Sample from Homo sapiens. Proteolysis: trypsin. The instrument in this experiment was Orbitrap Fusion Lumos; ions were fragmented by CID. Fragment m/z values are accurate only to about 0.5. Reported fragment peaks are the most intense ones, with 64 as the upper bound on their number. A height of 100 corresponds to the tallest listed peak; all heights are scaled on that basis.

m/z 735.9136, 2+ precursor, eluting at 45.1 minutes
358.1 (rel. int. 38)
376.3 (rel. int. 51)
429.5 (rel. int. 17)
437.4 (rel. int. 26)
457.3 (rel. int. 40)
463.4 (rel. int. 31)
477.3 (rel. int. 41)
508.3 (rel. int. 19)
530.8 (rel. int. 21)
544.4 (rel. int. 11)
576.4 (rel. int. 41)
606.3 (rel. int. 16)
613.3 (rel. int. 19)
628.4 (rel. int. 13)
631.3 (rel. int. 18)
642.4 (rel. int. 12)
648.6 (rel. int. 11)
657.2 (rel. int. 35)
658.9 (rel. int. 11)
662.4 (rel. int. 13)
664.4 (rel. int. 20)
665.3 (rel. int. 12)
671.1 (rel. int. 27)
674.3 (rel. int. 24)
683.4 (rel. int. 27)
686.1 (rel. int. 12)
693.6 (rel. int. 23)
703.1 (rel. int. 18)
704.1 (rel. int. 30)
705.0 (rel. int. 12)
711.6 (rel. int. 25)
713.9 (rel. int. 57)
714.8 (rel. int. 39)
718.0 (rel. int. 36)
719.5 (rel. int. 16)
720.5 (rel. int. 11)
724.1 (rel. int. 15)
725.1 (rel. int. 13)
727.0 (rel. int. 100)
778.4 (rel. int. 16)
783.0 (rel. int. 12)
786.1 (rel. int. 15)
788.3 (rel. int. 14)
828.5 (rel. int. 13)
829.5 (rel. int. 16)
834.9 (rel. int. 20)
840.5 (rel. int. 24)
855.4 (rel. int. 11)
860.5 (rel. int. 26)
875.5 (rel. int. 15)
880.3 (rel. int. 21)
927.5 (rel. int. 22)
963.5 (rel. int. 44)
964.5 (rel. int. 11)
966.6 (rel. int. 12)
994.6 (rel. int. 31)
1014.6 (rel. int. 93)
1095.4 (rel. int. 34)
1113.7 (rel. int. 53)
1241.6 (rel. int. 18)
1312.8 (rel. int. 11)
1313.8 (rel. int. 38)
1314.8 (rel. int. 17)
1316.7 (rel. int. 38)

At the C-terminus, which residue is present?
Lysine [K].

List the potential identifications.
(+229.16)-QVSSFSETK(+229.16)
ID confidence: very high, 99%
Could also be: -

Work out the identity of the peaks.
- y1, 376.3
- y2, 477.3
- y3, 606.3
- y4, 693.6
- y5, 840.5
- y6, 927.5
- y7, 1014.6
- y8, 1113.7
- b1, 358.1
- b2, 457.3
- b3, 544.4
- b4, 631.3
- b5, 778.4
- b7, 994.6
- b8, 1095.4
- b4-H2O, 613.3
- a2, 429.5
- p-H2O²⁺, 727.0

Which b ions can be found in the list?
b1, b2, b3, b4, b5, b7 and b8.

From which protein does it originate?
1-phosphatidylinositol 4,5-bisphosphate phosphodiesterase eta-2 (PLCH2, O75038), residues 650 to 658.